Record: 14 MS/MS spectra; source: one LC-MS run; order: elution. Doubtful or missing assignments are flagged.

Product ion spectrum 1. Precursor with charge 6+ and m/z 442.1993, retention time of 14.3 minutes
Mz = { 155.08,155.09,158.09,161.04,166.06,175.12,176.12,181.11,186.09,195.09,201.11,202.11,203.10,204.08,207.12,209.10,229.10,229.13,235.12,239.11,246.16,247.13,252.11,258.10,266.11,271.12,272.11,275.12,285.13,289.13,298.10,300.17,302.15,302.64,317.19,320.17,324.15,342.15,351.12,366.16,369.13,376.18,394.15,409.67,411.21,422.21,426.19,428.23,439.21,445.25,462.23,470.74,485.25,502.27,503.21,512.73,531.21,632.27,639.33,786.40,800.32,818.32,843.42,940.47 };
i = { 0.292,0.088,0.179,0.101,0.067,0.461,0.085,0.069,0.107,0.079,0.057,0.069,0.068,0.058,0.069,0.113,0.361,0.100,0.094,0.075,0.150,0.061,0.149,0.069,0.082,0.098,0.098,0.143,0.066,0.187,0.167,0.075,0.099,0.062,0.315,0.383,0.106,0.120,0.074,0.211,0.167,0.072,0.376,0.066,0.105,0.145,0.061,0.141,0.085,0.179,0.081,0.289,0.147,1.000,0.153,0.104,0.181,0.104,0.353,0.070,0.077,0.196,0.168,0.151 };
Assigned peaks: 175.12 -> y1 +R | 246.16 -> y2 +A | 317.19 -> y3 +A | 445.25 -> y4 +Q | 502.27 -> y5 +G | 639.33 -> y6 +H | 320.17 -> y6(2+) | 786.40 -> y7 +F | 843.42 -> y8 +G | 422.21 -> y8(2+) | 940.47 -> y9 +P | 470.74 -> y9(2+) | 394.15 -> b3 +C[Pyro-carbamidomethyl]LH | 531.21 -> b4 +H | 266.11 -> b4(2+) | 632.27 -> b5 +T | 818.32 -> b7 +EG | 409.67 -> b7(2+) | 158.09 -> y1-17 | 229.13 -> y2-17 | 300.17 -> y3-17 | 428.23 -> y4-17 | 485.25 -> y5-17 | 462.23 -> y9-17(2+) | 800.32 -> b7-18 | 229.10 -> a2 | 366.16 -> a3 | 155.08 -> internal GP | 181.11 -> internal AH-28 | 186.09 -> internal GQ | 195.09 -> internal HG | 207.12 -> internal PH-28 | 209.10 -> internal AH | 235.12 -> internal PH | 239.11 -> internal HT | 247.13 -> internal HH-28 | 275.12 -> internal HH | 285.13 -> internal FH | 289.13 -> internal C[Carbamidomethyl]K | 298.10 -> internal HC[Carbamidomethyl] | 302.15 -> internal PGF | 342.15 -> internal GFH | 369.13 -> internal HC[Carbamidomethyl]A | 426.19 -> internal HC[Carbamidomethyl]K | 439.21 -> internal PGFH
Best candidate: C[Pyro-carbamidomethyl]LHHTEGPHC[Carbamidomethyl]AHC[Carbamidomethyl]KPGFHGQAAR
Estimated probability: 0.70

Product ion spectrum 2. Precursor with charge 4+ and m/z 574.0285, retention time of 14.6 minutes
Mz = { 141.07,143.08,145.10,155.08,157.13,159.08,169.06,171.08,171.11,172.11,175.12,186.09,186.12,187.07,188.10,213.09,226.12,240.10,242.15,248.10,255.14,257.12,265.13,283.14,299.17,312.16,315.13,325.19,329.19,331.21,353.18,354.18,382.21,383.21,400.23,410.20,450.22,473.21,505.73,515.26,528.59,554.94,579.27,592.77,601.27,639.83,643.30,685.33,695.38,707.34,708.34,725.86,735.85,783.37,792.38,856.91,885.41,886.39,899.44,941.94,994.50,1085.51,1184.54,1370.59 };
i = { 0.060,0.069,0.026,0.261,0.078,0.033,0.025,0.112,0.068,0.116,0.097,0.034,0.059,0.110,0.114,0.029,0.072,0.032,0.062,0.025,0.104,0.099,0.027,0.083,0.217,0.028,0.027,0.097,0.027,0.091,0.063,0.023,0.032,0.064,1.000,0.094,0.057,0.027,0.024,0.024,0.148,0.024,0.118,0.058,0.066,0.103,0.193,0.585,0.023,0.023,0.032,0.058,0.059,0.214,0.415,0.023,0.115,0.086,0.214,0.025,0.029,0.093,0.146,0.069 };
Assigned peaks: 175.12 -> y1 +R | 329.19 -> y3 +GP | 400.23 -> y4 +A | 515.26 -> y5 +D | 685.33 -> y7 +P[Oxidation]G | 579.27 -> y12(2+) | 643.30 -> y13(2+) +Q | 707.34 -> y14(2+) +K | 735.85 -> y15(2+) +G | 792.38 -> y16(2+) +P[Oxidation] | 528.59 -> y16(3+) | 856.91 -> y17(2+) +E | 885.41 -> y18(2+) +G | 941.94 -> y19(2+) +L | 155.08 -> b2 +GP | 283.14 -> b3 +Q | 312.16 -> y3-17 | 383.21 -> y4-17 | 783.37 -> y16-18(2+) | 265.13 -> b3-18 | 255.14 -> a3 | 143.08 -> internal P[Oxidation]G-28 | 159.08 -> internal GE-28 | 169.06 -> internal GE-18 | 171.08 -> internal P[Oxidation]G | 171.11 -> internal LG | 186.09 -> internal QG | 186.12 -> internal GK | 187.07 -> internal GE | 226.12 -> internal PQ | 242.15 -> internal GAL | 257.12 -> internal QGA | 299.17 -> internal P[Oxidation]GK | 354.18 -> internal PQGA
Best candidate: GPQGALGEP[Oxidation]GKQGSRGDP[Oxidation]GDAGPR
Estimated probability: 0.75

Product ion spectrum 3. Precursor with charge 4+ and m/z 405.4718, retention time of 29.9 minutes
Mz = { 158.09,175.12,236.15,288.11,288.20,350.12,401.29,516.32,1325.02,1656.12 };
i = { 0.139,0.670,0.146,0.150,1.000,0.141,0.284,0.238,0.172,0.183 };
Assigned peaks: 175.12 -> y1 +R | 288.20 -> y2 +L | 401.29 -> y3 +L | 516.32 -> y4 +D | 158.09 -> y1-17
Best candidate: LKEAEREVM[Oxidation]DLLR via the M+1 peak
Estimated probability: 0.90
Calculated monoisotopic mass: 1616.8556 Da
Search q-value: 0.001
Residues the ladder does not order: L1-M9

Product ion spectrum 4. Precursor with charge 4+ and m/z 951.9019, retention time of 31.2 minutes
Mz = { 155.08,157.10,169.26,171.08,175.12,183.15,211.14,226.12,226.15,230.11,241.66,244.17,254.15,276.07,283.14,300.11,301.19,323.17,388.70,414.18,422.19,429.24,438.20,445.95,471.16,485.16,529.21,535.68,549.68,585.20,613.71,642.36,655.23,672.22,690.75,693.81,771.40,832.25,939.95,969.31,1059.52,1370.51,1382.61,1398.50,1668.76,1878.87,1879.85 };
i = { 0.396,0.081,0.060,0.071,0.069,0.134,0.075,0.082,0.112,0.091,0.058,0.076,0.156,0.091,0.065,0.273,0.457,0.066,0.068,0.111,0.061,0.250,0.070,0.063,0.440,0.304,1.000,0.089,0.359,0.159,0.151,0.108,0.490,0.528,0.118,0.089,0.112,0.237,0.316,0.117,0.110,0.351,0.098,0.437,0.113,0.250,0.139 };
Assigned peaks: 244.17 -> y2 +PK | 301.19 -> y3 +G | 429.24 -> y4 +Q | 642.36 -> y6 +NV | 771.40 -> y7 +E | 1059.52 -> y9 +C[Carbamidomethyl]K | 1382.61 -> y11 +C[Carbamidomethyl]Y | 1668.76 -> y14 +TGQ | 1878.87 -> y16 +PL | 939.95 -> y16(2+) | 300.11 -> b2 +C[Pyro-carbamidomethyl]R | 672.22 -> b5 +PC[Carbamidomethyl]D | 832.25 -> b6 +C[Carbamidomethyl] | 969.31 -> b7 +H | 485.16 -> b7(2+) | 549.68 -> b8(2+) +E | 585.20 -> b9(2+) +A | 613.71 -> b10(2+) +G | 1398.50 -> b12 +TA | 226.15 -> y2-18 | 655.23 -> b11-18(2+) | 690.75 -> b12-18(2+) | 1370.51 -> a12 | 155.08 -> internal PG | 157.10 -> internal GV | 183.15 -> internal PL-28 | 211.14 -> internal PL | 226.12 -> internal APG | 230.11 -> internal AGT | 254.15 -> internal PGV | 276.07 -> internal C[Carbamidomethyl]D | 283.14 -> internal QGP | 414.18 -> internal PGVC[Carbamidomethyl] | 529.21 -> internal PGVC[Carbamidomethyl]D
Best candidate: C[Pyro-carbamidomethyl]RPC[Carbamidomethyl]DC[Carbamidomethyl]HEAGTAPGVC[Carbamidomethyl]DPLTGQC[Carbamidomethyl]YC[Carbamidomethyl]KENVQGPK
Estimated probability: 0.75

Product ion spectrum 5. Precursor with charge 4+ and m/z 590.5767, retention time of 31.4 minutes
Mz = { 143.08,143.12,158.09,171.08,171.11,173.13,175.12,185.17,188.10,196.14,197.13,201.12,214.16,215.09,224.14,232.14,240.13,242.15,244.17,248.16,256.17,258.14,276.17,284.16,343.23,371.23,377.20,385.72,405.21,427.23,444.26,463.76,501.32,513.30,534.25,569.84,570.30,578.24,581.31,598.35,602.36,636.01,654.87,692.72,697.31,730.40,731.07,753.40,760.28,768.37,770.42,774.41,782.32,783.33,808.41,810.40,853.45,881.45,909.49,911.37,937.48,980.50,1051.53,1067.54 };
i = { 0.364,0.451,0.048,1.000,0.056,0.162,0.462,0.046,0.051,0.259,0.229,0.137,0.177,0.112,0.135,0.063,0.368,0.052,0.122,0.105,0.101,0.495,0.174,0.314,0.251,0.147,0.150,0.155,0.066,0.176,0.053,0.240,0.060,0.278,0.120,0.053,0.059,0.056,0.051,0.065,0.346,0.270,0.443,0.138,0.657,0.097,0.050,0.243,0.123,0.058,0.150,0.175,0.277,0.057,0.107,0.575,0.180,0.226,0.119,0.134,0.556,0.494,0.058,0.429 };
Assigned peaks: 175.12 -> y1 +R | 444.26 -> y4 +P[Oxidation]GV | 770.42 -> y7 +P[Oxidation]GR | 385.72 -> y7(2+) | 463.76 -> y9(2+) +GV | 513.30 -> y10(2+) +V | 569.84 -> y11(2+) +L | 598.35 -> y12(2+) +G | 654.87 -> y13(2+) +P[Oxidation] | 636.01 -> y19(3+) | 692.72 -> y21(3+) +GL | 730.40 -> y22(3+) +P[Oxidation] | 171.11 -> b2 +GL | 284.16 -> b3 +P[Oxidation] | 158.09 -> y1-17 | 427.23 -> y4-17 | 753.40 -> y7-17 | 377.20 -> y7-17(2+) | 909.49 -> y9-17 | 143.12 -> a2 | 256.17 -> a3
Best candidate: GLP[Oxidation]GLP[Oxidation]GRDGVP[Oxidation]GLVGVP[Oxidation]GRP[Oxidation]GVR
Estimated probability: 0.35

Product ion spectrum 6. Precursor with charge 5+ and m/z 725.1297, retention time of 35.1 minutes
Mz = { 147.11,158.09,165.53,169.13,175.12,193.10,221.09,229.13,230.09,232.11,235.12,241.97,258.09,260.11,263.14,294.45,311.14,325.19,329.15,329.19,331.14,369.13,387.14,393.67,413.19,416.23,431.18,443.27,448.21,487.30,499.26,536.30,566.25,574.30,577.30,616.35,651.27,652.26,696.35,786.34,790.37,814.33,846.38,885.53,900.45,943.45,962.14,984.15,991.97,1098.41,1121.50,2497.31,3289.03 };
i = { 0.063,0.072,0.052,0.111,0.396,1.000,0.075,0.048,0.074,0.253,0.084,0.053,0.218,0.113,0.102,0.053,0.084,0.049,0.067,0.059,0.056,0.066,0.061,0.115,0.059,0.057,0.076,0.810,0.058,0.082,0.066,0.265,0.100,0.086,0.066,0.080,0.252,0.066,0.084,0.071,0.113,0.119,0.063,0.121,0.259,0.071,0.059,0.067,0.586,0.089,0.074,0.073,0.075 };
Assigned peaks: 175.12 -> y1 +R | 487.30 -> y4 +QAL | 616.35 -> y5 +E | 885.53 -> y7 +LR | 443.27 -> y7(2+) | 536.30 -> y9(2+) +AD | 943.45 -> y15(2+) | 991.97 -> y16(2+) +P | 221.09 -> b2 +GY | 651.27 -> b5 +C[Carbamidomethyl]NR | 814.33 -> b6 +Y | 158.09 -> y1-17 | 193.10 -> a2 | 230.09 -> internal PC[Carbamidomethyl]-28 | 232.11 -> internal VC[Carbamidomethyl]-28 | 235.12 -> internal HP | 258.09 -> internal PC[Carbamidomethyl] | 260.11 -> internal VC[Carbamidomethyl] | 331.14 -> internal C[Carbamidomethyl]VA | 369.13 -> internal AC[Carbamidomethyl]H | 431.18 -> internal C[Carbamidomethyl]NR
Best candidate: GYC[Carbamidomethyl]NRYPVC[Carbamidomethyl]VAC[Carbamidomethyl]HPC[Carbamidomethyl]FQTYDADLREQALR via the M+2 peak
Estimated probability: 0.90
Calculated monoisotopic mass: 3618.6013 Da
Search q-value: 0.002
Residues the ladder does not order: G1-Y2, C3-R5, P7-H13, C15-D20, A21-D22, L23-R24, Q26-L28

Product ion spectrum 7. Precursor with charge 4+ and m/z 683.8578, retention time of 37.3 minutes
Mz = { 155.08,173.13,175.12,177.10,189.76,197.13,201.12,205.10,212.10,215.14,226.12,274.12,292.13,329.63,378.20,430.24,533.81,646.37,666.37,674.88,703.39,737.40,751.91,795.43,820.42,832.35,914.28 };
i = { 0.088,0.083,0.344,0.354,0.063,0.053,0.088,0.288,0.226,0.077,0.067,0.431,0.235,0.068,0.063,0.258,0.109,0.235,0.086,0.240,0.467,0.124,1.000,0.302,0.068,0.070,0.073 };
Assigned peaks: 175.12 -> y1 +R | 430.24 -> y4 +PAS | 533.81 -> y10(2+) | 646.37 -> y12(2+) +PQ | 674.88 -> y13(2+) +G | 703.39 -> y14(2+) +G | 751.91 -> y15(2+) +P | 795.43 -> y16(2+) +S | 205.10 -> b2 +GF | 292.13 -> b3 +S | 666.37 -> y6-17 | 737.40 -> y7-17 | 274.12 -> b3-18 | 177.10 -> a2 | 155.08 -> internal PG | 173.13 -> internal SL-28 | 201.12 -> internal SL | 212.10 -> internal PGG | 226.12 -> internal PQ
Best candidate: GFSLYTGSSGALSPGGPQAQIAPRPASR via the M+2 peak
Estimated probability: 0.90
Calculated monoisotopic mass: 2729.3885 Da
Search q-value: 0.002
Residues the ladder does not order: G1-F2, L4-L12, P17-Q18, A19-R24, P25-S27

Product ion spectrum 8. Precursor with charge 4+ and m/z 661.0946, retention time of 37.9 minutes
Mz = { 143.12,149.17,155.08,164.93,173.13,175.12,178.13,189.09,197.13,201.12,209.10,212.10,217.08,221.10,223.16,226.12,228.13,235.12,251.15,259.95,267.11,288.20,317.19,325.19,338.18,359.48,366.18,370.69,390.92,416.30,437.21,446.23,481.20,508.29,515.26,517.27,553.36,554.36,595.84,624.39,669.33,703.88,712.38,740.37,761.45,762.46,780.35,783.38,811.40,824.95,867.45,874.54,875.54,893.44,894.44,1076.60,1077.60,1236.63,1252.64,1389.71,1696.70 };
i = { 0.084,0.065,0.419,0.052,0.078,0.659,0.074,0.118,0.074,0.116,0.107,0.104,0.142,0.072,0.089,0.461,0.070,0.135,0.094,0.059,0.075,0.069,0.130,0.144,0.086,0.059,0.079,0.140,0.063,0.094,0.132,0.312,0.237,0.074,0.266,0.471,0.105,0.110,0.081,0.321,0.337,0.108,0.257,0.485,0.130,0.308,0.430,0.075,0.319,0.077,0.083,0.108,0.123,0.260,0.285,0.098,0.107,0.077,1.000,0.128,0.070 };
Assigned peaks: 175.12 -> y1 +R | 317.19 -> y3 +AA | 446.23 -> y4 +E | 517.27 -> y5 +A | 1252.64 -> y11 | 515.26 -> b5 | 669.33 -> b7 +PG | 740.37 -> b8 +A | 370.69 -> b8(2+) | 811.40 -> b9 +A | 1389.71 -> b15 | 155.08 -> b2-18 | 226.12 -> b3-18 | 867.45 -> b18-17(2+) | 712.38 -> a8 | 173.13 -> internal LS-28 | 201.12 -> internal LS | 223.16 -> internal LH-28 | 228.13 -> internal NL | 235.12 -> internal HP | 251.15 -> internal LH | 338.18 -> internal SLH
Best candidate: ATARDPGAAAGLSLHPTYFNLAEAAR
Estimated probability: 0.90
Calculated monoisotopic mass: 2640.3408 Da
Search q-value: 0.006
Specificity: one end was not made by the enzyme
Residues the ladder does not order: A1-D5, P6-G7, A10-H15, P16-L21

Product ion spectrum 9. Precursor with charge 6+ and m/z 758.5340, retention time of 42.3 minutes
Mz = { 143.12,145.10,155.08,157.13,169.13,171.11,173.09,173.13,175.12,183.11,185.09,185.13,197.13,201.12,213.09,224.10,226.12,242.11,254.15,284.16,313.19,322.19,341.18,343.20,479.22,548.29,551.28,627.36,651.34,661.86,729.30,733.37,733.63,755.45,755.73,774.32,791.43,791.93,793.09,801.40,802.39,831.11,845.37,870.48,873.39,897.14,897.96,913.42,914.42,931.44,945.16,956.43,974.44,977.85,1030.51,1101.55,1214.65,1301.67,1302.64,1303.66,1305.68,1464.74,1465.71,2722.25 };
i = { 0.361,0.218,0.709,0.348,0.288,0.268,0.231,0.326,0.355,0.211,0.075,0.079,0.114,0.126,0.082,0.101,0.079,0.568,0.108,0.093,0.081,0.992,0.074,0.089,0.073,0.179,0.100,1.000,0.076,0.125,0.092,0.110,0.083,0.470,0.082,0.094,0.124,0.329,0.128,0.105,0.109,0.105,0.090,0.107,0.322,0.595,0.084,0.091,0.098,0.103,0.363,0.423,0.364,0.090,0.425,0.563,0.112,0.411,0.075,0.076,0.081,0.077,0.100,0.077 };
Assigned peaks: 175.12 -> y1 +R | 627.36 -> y5 | 755.45 -> y6 +K | 870.48 -> y7 +D | 1030.51 -> y8 +C[Carbamidomethyl] | 1101.55 -> y9 +A | 551.28 -> y9(2+) | 1214.65 -> y10 +I | 1301.67 -> y11 +S | 651.34 -> y11(2+) | 1464.74 -> y12 +Y | 774.32 -> b6 | 873.39 -> b7 +V | 974.44 -> b8 +T | 956.43 -> b8-18 | 341.18 -> internal DKP | 343.20 -> internal TAIG
Best candidate: [Carbamyl]-ALC[Carbamidomethyl]DRDVTVTAIGIGDMFHEKHESENLYSIAC[Carbamidomethyl]DKPQQVR
Estimated probability: 0.35

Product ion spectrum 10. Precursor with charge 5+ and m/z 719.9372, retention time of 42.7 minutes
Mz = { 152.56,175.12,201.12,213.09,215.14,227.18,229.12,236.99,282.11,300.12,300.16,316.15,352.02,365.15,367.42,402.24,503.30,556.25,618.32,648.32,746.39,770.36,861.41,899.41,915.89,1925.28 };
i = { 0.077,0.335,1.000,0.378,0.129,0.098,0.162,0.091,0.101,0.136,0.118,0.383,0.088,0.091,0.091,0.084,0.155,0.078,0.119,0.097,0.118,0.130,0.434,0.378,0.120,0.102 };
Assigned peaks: 175.12 -> y1 +R | 402.24 -> y3 +IN | 503.30 -> y4 +T | 618.32 -> y5 +D | 746.39 -> y6 +Q | 861.41 -> y7 +D | 229.12 -> b2 +DI | 300.16 -> b3 +A | 201.12 -> a2 | 213.09 -> internal PD | 215.14 -> internal TI | 282.11 -> internal PDS-18 | 300.12 -> internal PDS
Best candidate: DIASTPHELYRN[Deamidated]DYATMLPDSTEIDQDTINR
Estimated probability: 0.70
Alternative assignments: DIASTPHELYRNDYATMLPDSTEIDQDTINR via the M+1 peak 0.20
The extra dalton could be deamidation or an isotope peak.

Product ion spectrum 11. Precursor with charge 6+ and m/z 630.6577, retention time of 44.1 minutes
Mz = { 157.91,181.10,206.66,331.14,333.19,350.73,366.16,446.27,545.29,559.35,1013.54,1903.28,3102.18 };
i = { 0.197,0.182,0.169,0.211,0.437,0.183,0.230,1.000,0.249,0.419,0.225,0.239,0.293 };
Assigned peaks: 333.19 -> y3 +TGR | 446.27 -> y4 +L | 559.35 -> y5 +L | 1013.54 -> y8 +YQY | 366.16 -> b3 +MPH | 331.14 -> internal LC[Carbamidomethyl]G
Best candidate: MPHVQYIHTEASESLC[Carbamidomethyl]GLKLEVNKYQYLLTGR via the M+1 peak
Estimated probability: 0.45
Alternative assignments: MPHVQYIHTEASESLC[Carbamidomethyl]GLKLEVN[Deamidated]KYQYLLTGR 0.10
The extra dalton could be deamidation or an isotope peak.

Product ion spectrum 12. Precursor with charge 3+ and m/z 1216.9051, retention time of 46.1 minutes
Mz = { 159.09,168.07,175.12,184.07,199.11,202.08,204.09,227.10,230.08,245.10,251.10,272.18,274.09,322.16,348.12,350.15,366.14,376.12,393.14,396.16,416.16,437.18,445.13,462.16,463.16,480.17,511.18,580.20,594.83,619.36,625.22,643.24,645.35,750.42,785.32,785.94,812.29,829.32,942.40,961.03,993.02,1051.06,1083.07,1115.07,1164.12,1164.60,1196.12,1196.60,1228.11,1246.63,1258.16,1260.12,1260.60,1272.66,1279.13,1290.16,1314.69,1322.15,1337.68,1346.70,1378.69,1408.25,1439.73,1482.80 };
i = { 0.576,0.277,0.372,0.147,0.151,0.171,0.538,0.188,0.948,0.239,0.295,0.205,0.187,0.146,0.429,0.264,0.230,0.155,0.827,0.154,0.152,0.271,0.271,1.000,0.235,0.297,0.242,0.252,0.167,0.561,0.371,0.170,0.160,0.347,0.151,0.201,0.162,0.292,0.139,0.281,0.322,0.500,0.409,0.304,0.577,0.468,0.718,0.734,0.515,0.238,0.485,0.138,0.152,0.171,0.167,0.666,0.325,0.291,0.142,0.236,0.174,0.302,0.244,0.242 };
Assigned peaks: nothing assigned
Best candidate: unknown

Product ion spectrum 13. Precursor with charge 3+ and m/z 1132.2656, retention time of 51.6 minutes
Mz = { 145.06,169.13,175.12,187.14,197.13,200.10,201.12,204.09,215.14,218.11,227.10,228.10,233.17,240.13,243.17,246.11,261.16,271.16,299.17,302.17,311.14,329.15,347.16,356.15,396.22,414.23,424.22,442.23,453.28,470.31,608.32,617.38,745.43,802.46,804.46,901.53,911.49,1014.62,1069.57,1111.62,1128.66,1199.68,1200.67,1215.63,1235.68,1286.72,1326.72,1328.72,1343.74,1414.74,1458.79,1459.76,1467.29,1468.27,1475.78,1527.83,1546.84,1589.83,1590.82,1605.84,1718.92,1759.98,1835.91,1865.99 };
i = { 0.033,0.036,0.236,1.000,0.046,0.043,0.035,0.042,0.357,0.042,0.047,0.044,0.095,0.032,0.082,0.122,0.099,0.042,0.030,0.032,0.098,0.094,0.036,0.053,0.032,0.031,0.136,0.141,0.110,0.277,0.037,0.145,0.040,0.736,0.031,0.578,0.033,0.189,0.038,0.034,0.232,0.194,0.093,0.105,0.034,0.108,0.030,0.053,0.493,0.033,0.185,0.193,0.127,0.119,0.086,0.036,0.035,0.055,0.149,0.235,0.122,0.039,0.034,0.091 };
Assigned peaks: 175.12 -> y1 +R | 470.31 -> y4 +PVV | 617.38 -> y5 +F | 745.43 -> y6 +Q | 802.46 -> y7 +G | 901.53 -> y8 +V | 1014.62 -> y9 +L | 1128.66 -> y10 +N | 1199.68 -> y11 +A | 1286.72 -> y12 +S | 1343.74 -> y13 +G | 1458.79 -> y14 +D | 1605.84 -> y15 +F | 1718.92 -> y16 +L | 1865.99 -> y17 +F | 1467.29 -> y26(2+) | 1589.83 -> y29(2+) +SGT | 215.14 -> b2 +TL | 302.17 -> b3 +S | 1414.74 -> b13 | 453.28 -> y4-17 | 1111.62 -> y10-17 | 1326.72 -> y13-17 | 197.13 -> b2-18 | 442.23 -> b5-18 | 187.14 -> a2 | 145.06 -> internal SG | 201.12 -> internal LS | 227.10 -> internal PE | 228.10 -> internal SGT-18 | 233.17 -> internal LF-28 | 246.11 -> internal SGT | 261.16 -> internal LF | 356.15 -> internal PEE
Best candidate: TLSGTPEESKRDILFLFDGSANLVGQFPVVR via the M+2 peak
Estimated probability: 0.99
Calculated monoisotopic mass: 3391.7776 Da
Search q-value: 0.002
Residues the ladder does not order: T1-L2, G4-T5, P6-I13, P28-V30

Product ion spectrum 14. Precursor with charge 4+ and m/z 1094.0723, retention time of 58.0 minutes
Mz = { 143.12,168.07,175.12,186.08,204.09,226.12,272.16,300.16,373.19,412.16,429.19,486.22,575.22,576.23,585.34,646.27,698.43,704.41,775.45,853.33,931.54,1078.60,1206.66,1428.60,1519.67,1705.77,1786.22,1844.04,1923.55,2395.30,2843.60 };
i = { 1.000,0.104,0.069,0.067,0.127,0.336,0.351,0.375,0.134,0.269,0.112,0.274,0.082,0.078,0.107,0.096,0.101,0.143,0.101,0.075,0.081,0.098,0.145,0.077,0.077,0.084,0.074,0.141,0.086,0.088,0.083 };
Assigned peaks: 175.12 -> y1 +R | 704.41 -> y6 | 775.45 -> y7 +A | 931.54 -> y9 +GV | 1078.60 -> y10 +F | 1206.66 -> y11 +Q | 1844.04 -> y17 | 300.16 -> b2 +[Carbamidomethyl]-IE | 429.19 -> b3 +E | 486.22 -> b4 +G | 143.12 -> a1 | 272.16 -> a2 | 226.12 -> internal PQ | 373.19 -> internal PQF | 585.34 -> internal PQFLV | 698.43 -> internal PQFLVL
Best candidate: [Carbamidomethyl]-IEEGVPQFLVLISSGKSDDEVDDPAVELKQFGVAPFTIAR
Estimated probability: 0.40

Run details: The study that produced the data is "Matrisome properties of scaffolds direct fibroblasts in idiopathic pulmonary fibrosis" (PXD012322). Organism: Homo sapiens. Lyophilized scaffold slices homogenized in 8 M urea, reduced, alkylated, trypsin digested, desalted on C18 or SOLA-SPE; 1 µg peptides on 25 cm EASY-spray column, EASY-nLC 1000, 60 min gradient, Q Exactive Plus top-15 DDA. The sample: clinical group: healthy. Enzyme used for proteolysis: trypsin. Fragmentation by HCD.